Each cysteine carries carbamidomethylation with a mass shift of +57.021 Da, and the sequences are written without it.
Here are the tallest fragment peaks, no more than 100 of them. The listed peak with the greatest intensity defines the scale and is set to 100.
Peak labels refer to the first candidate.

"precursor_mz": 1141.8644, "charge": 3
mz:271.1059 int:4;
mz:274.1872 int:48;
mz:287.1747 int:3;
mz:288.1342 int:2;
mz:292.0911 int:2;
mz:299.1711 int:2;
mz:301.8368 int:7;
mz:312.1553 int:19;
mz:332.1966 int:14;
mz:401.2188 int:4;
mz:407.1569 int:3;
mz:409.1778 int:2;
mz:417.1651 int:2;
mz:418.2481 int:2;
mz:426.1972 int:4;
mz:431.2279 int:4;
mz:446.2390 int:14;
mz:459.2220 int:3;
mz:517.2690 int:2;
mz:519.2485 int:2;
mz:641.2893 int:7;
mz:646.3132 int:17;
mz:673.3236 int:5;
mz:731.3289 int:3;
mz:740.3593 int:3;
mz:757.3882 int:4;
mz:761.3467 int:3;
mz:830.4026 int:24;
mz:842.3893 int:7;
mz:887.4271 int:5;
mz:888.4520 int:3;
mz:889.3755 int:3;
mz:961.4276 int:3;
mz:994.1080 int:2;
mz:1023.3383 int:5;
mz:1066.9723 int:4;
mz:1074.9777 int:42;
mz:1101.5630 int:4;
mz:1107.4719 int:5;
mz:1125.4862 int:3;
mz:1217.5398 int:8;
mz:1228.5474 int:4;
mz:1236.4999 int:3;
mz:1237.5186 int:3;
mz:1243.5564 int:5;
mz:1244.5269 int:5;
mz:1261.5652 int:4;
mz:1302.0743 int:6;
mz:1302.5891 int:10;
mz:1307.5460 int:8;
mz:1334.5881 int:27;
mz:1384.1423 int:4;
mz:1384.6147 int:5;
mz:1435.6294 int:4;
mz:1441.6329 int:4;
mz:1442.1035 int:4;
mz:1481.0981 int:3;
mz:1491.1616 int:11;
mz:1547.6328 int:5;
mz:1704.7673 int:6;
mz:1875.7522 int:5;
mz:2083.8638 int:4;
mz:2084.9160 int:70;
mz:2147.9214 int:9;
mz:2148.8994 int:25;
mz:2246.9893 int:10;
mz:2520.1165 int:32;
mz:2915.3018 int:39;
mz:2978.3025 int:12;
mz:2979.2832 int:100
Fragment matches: 274.1872 = y2 | 299.1711 = int ALN | 312.1553 = int PDV | 332.1966 = b3 | 426.1972 = int NPDV | 446.2390 = b4 | 459.2220 = int PDVF | 517.2690 = y4 | 641.2893 = b6-NH3 | 646.3132 = y5 | 740.3593 = b7-NH3 | 757.3882 = b7 | 761.3467 = y6 | 887.4271 = b8-NH3 | 1074.9777 = y18^2+ | 1107.4719 = y9 | 1236.4999 = y10 | 1243.5564 = y11-CH4SO | 1307.5460 = y11 | 1435.6294 = y12 | 2148.8994 = y18 | 2520.1165 = y22 | 2978.3025 = y26
Sequence: FALNPDVFSGQVPQTEEEKAEM[Oxidation]AQDEQDVR (very likely)
Modified residues: oxidation on M22
Error: +4.1 ppm
Matched intensity: 39%
Bond coverage: 13 of 29
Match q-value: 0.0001
Protein match: Clustered mitochondria protein homolog (CLU1, A0A8S8ZTN5)
Protein positions: 607-636
Species: Sordaria macrospora
Measured neutral mass: 3422.571 Da
Residues whose order the peaks leave open: F1-L3, P5-V7, S9-V12, P13-E18, M22-Q24, Q27-D28, V29-R30

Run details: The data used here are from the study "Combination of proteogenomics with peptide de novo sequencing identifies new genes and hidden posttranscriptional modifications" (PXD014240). organism=Sordaria macrospora. Recorded for this sample: strain: R19027 (wild type); genotype: wild type; genome: PRJNA391581; material: mycelium; time: 7 days; medium: BMM liquid medium; method: trypsin digestion, pH 8. Enzyme used for proteolysis: trypsin.